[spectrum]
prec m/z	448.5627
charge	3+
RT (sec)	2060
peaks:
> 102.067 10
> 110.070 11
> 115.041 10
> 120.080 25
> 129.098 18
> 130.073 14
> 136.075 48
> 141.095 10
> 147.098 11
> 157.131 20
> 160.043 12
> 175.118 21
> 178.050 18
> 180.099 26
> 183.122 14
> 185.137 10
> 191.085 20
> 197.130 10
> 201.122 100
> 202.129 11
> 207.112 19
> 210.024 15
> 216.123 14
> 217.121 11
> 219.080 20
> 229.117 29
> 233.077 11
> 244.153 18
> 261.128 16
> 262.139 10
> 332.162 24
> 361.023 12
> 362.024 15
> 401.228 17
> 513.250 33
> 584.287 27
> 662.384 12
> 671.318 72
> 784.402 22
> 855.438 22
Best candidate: DLIM[Oxidation]ALSAGGHSR - very high, 99%
PTMs: oxidation on M4
Bonds covered: 7 of 12
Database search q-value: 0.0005
Source protein: Potassium voltage-gated channel subfamily A member 4 (Kcna4, Q61423)
Location: 338-350
Protein's organism: Mus musculus
Precursor neutral mass: 1342.666 Da
Assignments: a2 at 201.122 | y7 at 671.318 | y5 at 513.250 | b2 at 229.117 | y6 at 584.287 | int(IM[Oxidation]A) at 332.162 | y8 at 784.402 | y9 at 855.438 | y1 at 175.118 | int(M[Oxidation]A-CO) at 191.085 | int(M[Oxidation]A) at 219.080 | immonium H at 110.070

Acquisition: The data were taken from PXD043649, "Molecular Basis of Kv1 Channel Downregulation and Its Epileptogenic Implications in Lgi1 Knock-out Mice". This sample is of Mus musculus origin. Experimental condition: extract: anti-Kv1.2 immunoprecipitate (CHAPS-solubilised). Protease used: trypsin. The spectra were recorded on Q Exactive.